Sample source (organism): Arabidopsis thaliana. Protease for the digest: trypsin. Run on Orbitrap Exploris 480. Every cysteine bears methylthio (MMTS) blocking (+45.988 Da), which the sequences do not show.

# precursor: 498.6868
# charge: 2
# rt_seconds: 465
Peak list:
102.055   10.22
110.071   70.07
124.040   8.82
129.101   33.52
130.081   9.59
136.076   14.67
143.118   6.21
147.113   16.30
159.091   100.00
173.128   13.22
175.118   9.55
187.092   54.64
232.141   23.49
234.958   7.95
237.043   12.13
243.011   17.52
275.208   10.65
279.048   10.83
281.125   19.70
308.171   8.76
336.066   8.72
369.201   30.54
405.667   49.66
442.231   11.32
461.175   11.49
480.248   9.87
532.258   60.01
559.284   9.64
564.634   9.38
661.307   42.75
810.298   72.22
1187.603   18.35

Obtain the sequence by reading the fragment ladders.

The 2+ precursor ion, m/z 498.6868, has neutral mass 995.359 Da.

y series, C-terminal residue first, counted from water plus a proton (19.018):
y1 175.118: +156.100 = R
y2 232.141: +57.023 = G
y3 369.201: +137.060 = H
y4 532.258: +163.057 = Y
y5 661.307: +129.049 = E
y6 810.298: +148.991 = C(+45.99)
Mass difference, last y ion to MH+: 186.07 = a gap that may be W, or A + D, or E + G (this step gives no order)

Sequence with mass gaps: <gap 186.07>CEYHGR.

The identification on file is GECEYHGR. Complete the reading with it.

The gap of 186.07 is GE, calculated 186.064.
Calculated mass 995.359 Da; observed 995.359 Da.

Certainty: almost certain
Marked peaks:
* 810.30 = y(6)
* 110.07 = immonium H
* 532.26 = y(4)
* 661.31 = y(5)
* 369.20 = y(3)
* 232.14 = y(2)
* 136.08 = immonium Y
* 461.18 = y(7)-H2O 2+
* 279.05 = EC internal
* 102.06 = immonium E
* 175.12 = y(1)
* 336.07 = b(3)